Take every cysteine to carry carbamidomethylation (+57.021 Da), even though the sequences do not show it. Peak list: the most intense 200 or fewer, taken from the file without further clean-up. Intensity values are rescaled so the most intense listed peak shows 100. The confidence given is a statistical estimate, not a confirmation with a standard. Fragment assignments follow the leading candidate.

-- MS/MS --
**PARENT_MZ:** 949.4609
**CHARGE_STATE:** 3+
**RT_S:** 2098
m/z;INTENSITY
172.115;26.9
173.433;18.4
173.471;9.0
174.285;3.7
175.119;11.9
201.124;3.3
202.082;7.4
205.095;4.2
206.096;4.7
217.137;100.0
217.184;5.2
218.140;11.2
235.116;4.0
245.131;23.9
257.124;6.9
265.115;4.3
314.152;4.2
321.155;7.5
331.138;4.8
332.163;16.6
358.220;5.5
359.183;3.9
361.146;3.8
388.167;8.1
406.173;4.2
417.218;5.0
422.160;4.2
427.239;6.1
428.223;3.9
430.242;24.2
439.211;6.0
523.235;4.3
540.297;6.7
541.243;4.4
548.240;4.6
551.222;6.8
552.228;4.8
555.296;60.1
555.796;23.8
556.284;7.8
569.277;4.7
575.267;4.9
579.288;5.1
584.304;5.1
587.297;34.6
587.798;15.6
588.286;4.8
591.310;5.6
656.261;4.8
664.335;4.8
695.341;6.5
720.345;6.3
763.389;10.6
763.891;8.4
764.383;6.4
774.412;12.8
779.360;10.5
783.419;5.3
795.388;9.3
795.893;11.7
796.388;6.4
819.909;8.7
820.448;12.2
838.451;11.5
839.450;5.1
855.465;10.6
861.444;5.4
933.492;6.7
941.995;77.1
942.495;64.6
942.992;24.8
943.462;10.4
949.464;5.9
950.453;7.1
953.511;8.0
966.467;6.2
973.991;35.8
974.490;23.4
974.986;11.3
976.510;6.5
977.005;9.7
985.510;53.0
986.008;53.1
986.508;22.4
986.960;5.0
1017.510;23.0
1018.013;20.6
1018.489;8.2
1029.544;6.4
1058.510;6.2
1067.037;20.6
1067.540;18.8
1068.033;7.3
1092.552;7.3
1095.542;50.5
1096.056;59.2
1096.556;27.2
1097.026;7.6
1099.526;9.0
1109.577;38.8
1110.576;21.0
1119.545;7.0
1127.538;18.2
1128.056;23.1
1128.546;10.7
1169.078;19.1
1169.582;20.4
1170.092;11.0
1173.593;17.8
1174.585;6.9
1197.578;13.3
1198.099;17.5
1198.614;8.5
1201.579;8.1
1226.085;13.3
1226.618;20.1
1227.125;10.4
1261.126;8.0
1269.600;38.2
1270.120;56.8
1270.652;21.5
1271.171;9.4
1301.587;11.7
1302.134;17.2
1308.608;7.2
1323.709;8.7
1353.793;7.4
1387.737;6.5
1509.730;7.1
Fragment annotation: y1 = 175.12; y4 = 430.24; y8 = 855.47; y11 = 1173.59; y11 2+ = 587.30; y13 2+ = 695.34; y15 2+ = 795.39; y18 2+ = 973.99; y19 2+ = 1017.51; y21 2+ = 1127.54; b2 = 245.13; b3 = 332.16; y8-NH3 = 838.45; y10-NH3 = 1099.53; y11-CH4SO = 1109.58; y11-CH4SO 2+ = 555.30; y15-CH4SO 2+ = 763.39; y18-CH4SO 2+ = 942.00; y19-CH4SO 2+ = 985.51; y21-CH4SO 2+ = 1095.54; b3-H2O = 314.15; b6-H2O = 575.27; a2 = 217.14; precursor-H2O 3+ = 943.46; precursor 3+ = 949.46; int(SGG) = 202.08; a2 isotope = 218.14; y11-CH4SO 2+ isotope = 555.80; y11 2+ isotope = 587.80; y15-CH4SO 2+ isotope = 763.89; y15 2+ isotope = 795.89; y15 2+ 2nd isotope = 796.39; y8-NH3 isotope = 839.45; y18-CH4SO 2+ isotope = 942.50; y18-CH4SO 2+ 2nd isotope = 942.99; y18 2+ isotope = 974.49; y18 2+ 2nd isotope = 974.99; y19-CH4SO 2+ isotope = 986.01; y19-CH4SO 2+ 2nd isotope = 986.51; y19 2+ isotope = 1018.01; y11-CH4SO isotope = 1110.58
Peptide: MLSGGFGYSPFLSITDGNM[Oxidation]PATRPASR [0.90]
Elemental formula: C124H192N34O39S2 | Precursor mass error: +2.9 ppm | Backbone bonds with an ion: 11 of 26 | From protein: Myeloid leukemia factor 2 (Mlf2, Q99KX1) | Observed mass: 2845.361 Da | Order not fixed by the main ion series: M1-L2, G4-F6, G7-Y8, P10-L12, S13-I14, T15-D16, G17-M19, P20-R23, P24-S26

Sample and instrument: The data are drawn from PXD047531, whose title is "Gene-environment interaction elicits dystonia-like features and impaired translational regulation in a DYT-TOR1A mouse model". The sample analysed here came from Mus musculus. Experimental condition: material: cerebral cortex; treatment: naive (no nerve injury); fraction: 5. Digestion of the proteins employed trypsin. The peptide ions were fragmented by HCD; the mass spectrometer was Orbitrap Fusion.